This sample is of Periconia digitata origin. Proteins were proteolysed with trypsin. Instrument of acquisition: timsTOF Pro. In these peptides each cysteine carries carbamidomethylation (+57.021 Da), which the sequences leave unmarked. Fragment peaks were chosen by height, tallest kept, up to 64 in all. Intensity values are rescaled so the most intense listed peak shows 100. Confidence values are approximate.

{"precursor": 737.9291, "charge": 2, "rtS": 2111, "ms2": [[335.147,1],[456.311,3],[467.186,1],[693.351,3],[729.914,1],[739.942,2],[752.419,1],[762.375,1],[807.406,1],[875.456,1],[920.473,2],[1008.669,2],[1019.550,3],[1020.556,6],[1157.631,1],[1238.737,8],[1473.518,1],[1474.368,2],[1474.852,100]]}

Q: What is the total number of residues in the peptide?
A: Residue count: 13.

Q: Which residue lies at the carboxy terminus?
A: Lysine [K].

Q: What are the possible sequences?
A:
* HVDDIINIVPVIK (0.99)

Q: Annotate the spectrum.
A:
  456.311 y4
  467.186 b4
  693.351 b6
  807.406 b7
  920.473 b8
  1008.669 y9
  1019.550 b9
  1238.737 y11
  1474.852 parent

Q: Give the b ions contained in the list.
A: b4, b6, b7, b8 and b9.

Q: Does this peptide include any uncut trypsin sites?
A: It has none.

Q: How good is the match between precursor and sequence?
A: The calculated m/z comes out at 737.9350, for an error of -8.0 ppm.